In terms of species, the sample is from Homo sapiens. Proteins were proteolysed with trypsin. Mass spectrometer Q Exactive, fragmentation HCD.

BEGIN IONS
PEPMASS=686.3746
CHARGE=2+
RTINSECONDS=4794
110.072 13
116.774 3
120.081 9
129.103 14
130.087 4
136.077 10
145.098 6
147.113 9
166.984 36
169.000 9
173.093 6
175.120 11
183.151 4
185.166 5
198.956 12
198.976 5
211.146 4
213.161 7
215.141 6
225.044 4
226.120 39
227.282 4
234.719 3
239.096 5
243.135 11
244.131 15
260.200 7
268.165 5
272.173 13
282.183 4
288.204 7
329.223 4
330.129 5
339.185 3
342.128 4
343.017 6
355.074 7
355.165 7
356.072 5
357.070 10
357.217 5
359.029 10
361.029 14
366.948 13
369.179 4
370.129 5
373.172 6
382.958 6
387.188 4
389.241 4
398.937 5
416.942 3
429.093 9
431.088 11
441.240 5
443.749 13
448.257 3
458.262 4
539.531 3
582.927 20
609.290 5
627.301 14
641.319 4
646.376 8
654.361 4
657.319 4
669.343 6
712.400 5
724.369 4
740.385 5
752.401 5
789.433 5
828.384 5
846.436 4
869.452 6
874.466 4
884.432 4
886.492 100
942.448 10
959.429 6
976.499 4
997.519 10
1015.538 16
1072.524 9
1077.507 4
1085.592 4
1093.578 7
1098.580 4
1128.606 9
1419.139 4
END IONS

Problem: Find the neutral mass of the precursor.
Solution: 1370.735 Da, where the mass equals 2 times (m/z − 1.00728).

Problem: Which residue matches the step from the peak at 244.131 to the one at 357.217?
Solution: The match is leucine or isoleucine (L/I): gap 113.086, residue mass 113.084.

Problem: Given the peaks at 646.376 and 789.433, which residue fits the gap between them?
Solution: Peak-to-peak difference 143.057; matches glutamate (E) with methylation, residue mass 143.058.

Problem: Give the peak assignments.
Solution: y1 147.113, y2 260.200, y3 389.241, y6 646.376, y7 789.433, y8 886.492, y8²⁺ 443.749, y9 1015.538, y10 1128.606, b3 244.131, b4 357.217, b9 884.432, y1-H2O 129.103, y1-NH3 130.087, y8-NH3 869.452, y9-H2O 997.519, b3-H2O 226.120, int(GTVE) 387.188, int(PE[Methyl]GTVE) 627.301

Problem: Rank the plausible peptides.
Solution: GSVLEPE[Methyl]GTVEIK
Assignment confidence: 90%
Next best: none found

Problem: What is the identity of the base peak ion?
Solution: At m/z 886.492: y8, corresponding to the last 8 residues (PEGTVEIK), charge 1+.

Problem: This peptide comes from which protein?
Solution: Acetyl-CoA carboxylase 1 (ACACA, Q13085), residues 2115 to 2127.

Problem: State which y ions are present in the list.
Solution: y1, y2, y3, y6, y7, y8, y9 and y10.